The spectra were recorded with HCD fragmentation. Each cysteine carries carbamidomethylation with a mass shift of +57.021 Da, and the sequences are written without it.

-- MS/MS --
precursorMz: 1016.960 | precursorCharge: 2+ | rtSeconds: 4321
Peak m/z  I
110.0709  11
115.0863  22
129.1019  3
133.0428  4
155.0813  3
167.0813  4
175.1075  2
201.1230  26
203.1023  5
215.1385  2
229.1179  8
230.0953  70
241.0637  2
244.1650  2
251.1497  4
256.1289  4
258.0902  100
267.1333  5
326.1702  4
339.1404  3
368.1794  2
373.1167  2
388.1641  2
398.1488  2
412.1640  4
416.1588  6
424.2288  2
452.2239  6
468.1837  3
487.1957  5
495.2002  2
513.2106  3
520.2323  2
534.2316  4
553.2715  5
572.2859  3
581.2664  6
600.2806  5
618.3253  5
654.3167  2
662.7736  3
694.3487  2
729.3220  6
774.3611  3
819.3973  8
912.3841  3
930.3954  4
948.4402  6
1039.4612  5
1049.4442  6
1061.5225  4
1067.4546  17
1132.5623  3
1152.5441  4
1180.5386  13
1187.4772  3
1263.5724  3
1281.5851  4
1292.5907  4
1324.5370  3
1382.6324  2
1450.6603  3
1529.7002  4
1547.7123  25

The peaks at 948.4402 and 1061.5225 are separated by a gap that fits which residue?
The gap is 113.0823, which matches leucine or isoleucine (L/I), residue mass 113.0841.

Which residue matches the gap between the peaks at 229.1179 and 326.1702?
The residue mass of proline (P) is 97.0528, which matches the gap of 97.0523.

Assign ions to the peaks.
201.1230: a2; 1547.7123: y15; 1067.4546: b10-H2O; 110.0709: Imm-H; 819.3973: y8; 229.1179: b2; 416.1588: int CPGT; 948.4402: y9; 487.1957: int PGTCA; 267.1333: y2; 600.2806: int PGTCAL; 618.3253: y5; 1061.5225: y10; 412.1640: int PCPG; 256.1289: int PGT; 1529.7002: y15-H2O; 133.0428: Imm-C(cam); 326.1702: b3; 1292.5907: y12; 1132.5623: y11; 339.1404: int GGSH; 1450.6603: y14; 774.3611: y15^2; 513.2106: int PCPGT; 368.1794: y3

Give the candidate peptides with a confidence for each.
* DLPCPGTCALEGGSHITTF (very high, 99%)

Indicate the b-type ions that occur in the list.
b2 and b3.